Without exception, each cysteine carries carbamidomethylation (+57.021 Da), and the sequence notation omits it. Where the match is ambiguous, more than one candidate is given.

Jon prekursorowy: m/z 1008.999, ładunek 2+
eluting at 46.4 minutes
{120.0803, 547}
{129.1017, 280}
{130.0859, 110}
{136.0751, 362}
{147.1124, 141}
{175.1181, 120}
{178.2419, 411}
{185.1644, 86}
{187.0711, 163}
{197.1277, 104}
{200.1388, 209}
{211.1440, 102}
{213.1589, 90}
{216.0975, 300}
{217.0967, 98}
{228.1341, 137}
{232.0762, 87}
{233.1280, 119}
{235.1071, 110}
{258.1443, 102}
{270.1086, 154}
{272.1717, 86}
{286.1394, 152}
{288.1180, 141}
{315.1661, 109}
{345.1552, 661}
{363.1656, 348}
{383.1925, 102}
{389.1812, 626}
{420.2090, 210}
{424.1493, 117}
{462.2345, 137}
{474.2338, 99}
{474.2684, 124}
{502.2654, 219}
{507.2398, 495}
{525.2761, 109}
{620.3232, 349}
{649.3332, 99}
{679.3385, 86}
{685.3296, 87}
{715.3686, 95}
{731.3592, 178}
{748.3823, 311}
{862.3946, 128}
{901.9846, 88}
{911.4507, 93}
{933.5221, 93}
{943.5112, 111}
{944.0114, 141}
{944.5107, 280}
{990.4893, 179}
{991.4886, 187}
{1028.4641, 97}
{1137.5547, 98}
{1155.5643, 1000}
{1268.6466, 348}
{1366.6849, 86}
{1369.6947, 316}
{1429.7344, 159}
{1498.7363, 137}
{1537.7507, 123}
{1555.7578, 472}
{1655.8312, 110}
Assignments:
120.0803	imm F
129.1017	y1-H2O
130.0859	y1-NH3
136.0751	imm Y
147.1124	y1
187.0711	internal GE
200.1388	internal QV-CO
216.0975	internal SQ
217.0967	b2-H2O
228.1341	internal QV
235.1071	b2
258.1443	y2-H2O
270.1086	internal GET-H2O
286.1394	internal VGE
288.1180	internal GET
315.1661	y3-H2O
345.1552	b3-H2O
363.1656	b3
389.1812	internal PYQ
420.2090	y4
462.2345	b4
502.2654	internal PYQL
507.2398	y5
620.3232	y6
731.3592	y7-NH3
748.3823	y7
911.4507	y8
990.4893	y9-H2O
991.4886	b9-H2O
1137.5547	y10-H2O
1155.5643	y10
1268.6466	y11
1369.6947	y12
1498.7363	y13
1537.7507	y14-H2O
1555.7578	y14
Sequences that fit:
  FSQVGETLFPYQLSSGEK	almost certain
Mods: none | Elemental formula: C92H137N21O30 | Bonds covered: 13 of 17 | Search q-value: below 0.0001 | Measured neutral mass: 2015.983 Da | Order not fixed by the main ion series: F1-S2, F9-P10, S15-E17

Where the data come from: The sample was taken from Prevotella intermedia ATCC 25611 = DSM 20706. Sample conditions: strain: ATCC 25611; medium: brain-heart infusion and tryptic soy broth with hemin, vitamin K and cysteine; time: 24 h growth. The proteins were cleaved with trypsin. Instrument used: Orbitrap Fusion Lumos.